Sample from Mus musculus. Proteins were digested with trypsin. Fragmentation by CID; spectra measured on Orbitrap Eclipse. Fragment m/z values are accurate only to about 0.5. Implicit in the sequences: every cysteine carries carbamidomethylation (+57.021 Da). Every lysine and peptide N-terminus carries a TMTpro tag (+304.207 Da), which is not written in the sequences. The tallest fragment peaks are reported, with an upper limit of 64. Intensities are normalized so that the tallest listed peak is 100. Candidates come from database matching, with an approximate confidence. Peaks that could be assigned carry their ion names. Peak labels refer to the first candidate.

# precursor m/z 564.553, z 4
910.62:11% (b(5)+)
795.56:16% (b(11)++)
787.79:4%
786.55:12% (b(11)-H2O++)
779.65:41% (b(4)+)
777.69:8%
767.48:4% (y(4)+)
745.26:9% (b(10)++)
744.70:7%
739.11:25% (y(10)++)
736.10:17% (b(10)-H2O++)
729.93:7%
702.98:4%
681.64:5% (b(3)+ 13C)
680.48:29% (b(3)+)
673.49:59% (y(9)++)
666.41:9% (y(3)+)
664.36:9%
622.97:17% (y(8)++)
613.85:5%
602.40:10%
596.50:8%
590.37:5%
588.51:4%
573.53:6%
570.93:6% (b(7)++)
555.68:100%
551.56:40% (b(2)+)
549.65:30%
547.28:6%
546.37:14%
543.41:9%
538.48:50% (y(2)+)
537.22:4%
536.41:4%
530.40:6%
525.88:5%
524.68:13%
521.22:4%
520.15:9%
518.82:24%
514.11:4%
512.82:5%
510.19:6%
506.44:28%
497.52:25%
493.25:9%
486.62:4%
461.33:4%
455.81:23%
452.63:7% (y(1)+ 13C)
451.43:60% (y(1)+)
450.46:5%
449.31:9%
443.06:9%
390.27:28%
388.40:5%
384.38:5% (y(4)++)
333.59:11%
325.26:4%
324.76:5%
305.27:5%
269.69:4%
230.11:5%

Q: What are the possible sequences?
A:
#1 FVEVMTEYNATQSK	99%

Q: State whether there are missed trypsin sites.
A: No.

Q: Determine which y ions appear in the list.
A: y1, y2, y3, y4, y8, y9 and y10.

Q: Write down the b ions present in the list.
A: b2, b3, b4, b5, b7, b10 and b11.

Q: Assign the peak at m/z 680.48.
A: The peak at m/z 680.48 is the ion b(3)+, which here means the first 3 residues (FVE), charge 1+.